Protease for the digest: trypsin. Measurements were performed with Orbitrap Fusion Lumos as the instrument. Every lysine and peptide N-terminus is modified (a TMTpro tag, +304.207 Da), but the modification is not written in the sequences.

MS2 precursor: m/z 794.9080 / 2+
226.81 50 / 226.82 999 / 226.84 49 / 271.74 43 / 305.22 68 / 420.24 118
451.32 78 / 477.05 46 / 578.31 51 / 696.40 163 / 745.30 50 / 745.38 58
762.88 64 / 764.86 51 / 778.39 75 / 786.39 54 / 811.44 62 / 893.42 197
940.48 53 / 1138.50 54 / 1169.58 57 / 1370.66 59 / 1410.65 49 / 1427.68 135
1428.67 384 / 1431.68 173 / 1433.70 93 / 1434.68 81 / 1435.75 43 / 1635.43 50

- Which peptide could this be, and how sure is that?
  #1 DASAEDMNK, confident, 99%

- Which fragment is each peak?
  - 451.32: y1
- 696.40: y3
- 811.44: y4
- 940.48: y5
- 1169.58: y8
- 420.24: b1
- 578.31: b3
- 778.39: b5
- 893.42: b6
- 1138.50: b8
- 786.39: prec-NH3²⁺
- 305.22: cleaved tag

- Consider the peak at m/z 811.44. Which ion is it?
  The signal at m/z 811.44 corresponds to y4, namely the last 4 residues (DMNK), charge 1+.

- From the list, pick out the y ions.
  y1, y3, y4, y5 and y8.

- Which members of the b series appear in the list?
  b1, b3, b5, b6 and b8.

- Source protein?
  Neuromedin U (Bd3607, Q6MHE2), residues 24 to 32.